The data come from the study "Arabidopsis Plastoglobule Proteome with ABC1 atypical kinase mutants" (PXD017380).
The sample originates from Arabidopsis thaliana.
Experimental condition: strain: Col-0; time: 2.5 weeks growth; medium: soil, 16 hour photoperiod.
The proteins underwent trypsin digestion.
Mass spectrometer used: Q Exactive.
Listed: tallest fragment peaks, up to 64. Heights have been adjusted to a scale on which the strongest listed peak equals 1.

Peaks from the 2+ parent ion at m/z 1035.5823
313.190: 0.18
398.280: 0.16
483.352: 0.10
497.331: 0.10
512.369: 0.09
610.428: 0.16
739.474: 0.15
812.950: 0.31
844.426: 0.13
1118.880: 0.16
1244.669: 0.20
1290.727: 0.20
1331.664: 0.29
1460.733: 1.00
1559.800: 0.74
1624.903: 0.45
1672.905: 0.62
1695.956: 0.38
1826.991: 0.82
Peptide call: LKGVLVESGSPEEFQLLPK, probability 90%
Molecular formula: C95H156N22O29
Calculated monoisotopic mass: 2069.1409 Da
Error: +4.4 ppm
Matched intensity: 66%
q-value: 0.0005
Precursor neutral mass: 2069.150 Da
Peak labels:
mz,ion
398.280,b4+
610.428,b6+
739.474,b7+
1244.669,y11+
1331.664,y12+
1460.733,y13+
1559.800,y14+
1672.905,y15+
1826.991,b17+